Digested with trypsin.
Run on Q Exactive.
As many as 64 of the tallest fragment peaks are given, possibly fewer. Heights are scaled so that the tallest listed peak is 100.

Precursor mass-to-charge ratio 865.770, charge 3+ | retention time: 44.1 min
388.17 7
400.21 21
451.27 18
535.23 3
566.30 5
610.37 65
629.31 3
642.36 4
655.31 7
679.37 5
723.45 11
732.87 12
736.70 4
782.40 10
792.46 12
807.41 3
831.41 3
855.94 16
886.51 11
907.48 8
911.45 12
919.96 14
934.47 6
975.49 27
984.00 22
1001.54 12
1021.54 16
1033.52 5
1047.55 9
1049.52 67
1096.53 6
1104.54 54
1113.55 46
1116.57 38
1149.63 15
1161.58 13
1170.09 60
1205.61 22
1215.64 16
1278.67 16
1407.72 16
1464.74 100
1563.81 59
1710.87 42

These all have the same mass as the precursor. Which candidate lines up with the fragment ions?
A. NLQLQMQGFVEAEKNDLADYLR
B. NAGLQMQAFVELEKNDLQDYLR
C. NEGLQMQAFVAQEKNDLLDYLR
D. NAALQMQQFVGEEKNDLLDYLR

Best fit: D

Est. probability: 99%
Marked peaks: y12 1464.74, y17^2 1049.52, y19^2 1170.09, y13 1563.81, y18-H2O^2 1104.54, y18^2 1113.55, y14 1710.87, y16-NH3^2 975.49, y16^2 984.00, y20^2 1205.61, y3 451.27, y14^2 855.94, y8 1021.54, y10 1278.67, y11 1407.72, y9 1149.63, y15^2 919.96, y19-NH3^2 1161.58, y15-NH3^2 911.45, y12^2 732.87, y6 792.46, y13^2 782.40, y7 907.48, internal QMQ 388.17, y5 679.37, y4 566.30, internal MQQF 535.23, b6 629.31
Another precursor seems to contribute: WVDKIYELM[Oxidation]DAVDDYIPIPQR (3+), giving y5 610.37, b5 642.36, y6 723.45, y7 886.51, b7 934.47, y8 1001.54, b8 1047.55, y9 1116.57, y10 1215.64